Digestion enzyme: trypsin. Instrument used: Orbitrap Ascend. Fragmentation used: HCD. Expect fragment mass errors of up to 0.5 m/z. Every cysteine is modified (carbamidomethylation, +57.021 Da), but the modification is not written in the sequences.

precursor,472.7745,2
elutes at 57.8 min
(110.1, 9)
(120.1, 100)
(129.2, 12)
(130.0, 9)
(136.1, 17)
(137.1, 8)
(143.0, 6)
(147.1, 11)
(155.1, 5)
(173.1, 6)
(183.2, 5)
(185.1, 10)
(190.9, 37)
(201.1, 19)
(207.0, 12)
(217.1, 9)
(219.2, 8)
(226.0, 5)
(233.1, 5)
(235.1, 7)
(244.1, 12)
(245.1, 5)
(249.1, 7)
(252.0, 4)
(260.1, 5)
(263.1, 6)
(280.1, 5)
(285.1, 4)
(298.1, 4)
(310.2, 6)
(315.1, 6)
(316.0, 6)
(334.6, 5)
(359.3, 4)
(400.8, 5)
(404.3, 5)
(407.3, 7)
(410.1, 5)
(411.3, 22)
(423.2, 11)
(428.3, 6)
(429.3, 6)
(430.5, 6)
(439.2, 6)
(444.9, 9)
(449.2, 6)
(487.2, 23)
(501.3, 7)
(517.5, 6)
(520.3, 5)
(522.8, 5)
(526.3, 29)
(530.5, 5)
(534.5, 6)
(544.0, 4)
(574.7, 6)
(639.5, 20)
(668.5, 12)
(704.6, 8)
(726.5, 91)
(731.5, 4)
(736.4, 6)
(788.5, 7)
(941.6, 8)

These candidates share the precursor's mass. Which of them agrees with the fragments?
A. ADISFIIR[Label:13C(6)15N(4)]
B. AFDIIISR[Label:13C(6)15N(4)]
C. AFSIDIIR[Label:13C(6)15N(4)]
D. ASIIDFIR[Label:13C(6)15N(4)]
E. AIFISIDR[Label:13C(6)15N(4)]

C, that is, AFSIDIIR[Label:13C(6)15N(4)]. Number of matched b and y ions: 5 for A, 4 for B, 8 for C, 3 for D and 2 for E.

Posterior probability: 99%
Assigned peaks: 120.1 [immonium F], 185.1 [y1], 201.1 [b2-H2O], 219.2 [b2], 280.1 [y2-H2O], 298.1 [y2], 411.3 [y3], 526.3 [y4], 639.5 [y5], 726.5 [y6]